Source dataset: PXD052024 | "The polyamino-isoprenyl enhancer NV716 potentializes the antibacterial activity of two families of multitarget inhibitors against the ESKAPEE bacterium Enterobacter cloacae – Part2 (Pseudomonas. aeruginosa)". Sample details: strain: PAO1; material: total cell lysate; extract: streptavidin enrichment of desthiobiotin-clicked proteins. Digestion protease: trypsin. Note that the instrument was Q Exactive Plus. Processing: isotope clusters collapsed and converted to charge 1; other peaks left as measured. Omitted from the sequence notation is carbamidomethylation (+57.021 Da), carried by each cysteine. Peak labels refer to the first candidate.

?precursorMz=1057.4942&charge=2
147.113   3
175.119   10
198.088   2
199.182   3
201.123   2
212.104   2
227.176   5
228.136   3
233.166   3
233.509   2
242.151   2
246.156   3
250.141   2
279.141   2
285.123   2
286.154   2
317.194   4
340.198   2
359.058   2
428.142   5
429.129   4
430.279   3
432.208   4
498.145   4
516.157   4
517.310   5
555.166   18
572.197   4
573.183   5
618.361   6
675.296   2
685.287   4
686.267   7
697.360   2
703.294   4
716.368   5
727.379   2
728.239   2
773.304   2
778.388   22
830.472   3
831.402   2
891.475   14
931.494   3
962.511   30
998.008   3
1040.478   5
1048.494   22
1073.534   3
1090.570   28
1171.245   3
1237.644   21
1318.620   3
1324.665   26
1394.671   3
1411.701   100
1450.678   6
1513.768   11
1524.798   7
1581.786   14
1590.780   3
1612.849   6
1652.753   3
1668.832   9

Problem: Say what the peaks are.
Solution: y1+ = 175.119 | b2-H2O+ = 198.088 | IS internal = 201.123 | y2+ = 246.156 | y3+ = 317.194 | b4-H2O+ = 428.142 | b4-NH3+ = 429.129 | y4+ = 430.279 | b5-NH3+ = 516.157 | y5+ = 517.310 | b6-H2O+ = 572.197 | b6-NH3+ = 573.183 | y6+ = 618.361 | a7+ = 675.296 | b7-H2O+ = 685.287 | b7-NH3+ = 686.267 | y13-H2O++ = 697.360 | b7+ = 703.294 | b8-NH3+ = 773.304 | y7+ = 778.388 | y8+ = 891.475 | y9+ = 962.511 | prec-H2O++ = 1048.494 | y10-NH3+ = 1073.534 | y10+ = 1090.570 | y11+ = 1237.644 | y12+ = 1324.665 | y13-NH3+ = 1394.671 | y13+ = 1411.701 | y14+ = 1524.798 | y16+ = 1668.832

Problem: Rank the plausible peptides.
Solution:
  QSDDSGISSFQALCTSLAAR 99%

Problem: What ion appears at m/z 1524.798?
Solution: m/z 1524.798 represents y14+, namely the last 14 residues (ISSFQALCTSLAAR), charge 1+.

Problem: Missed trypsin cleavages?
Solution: The peptide contains none.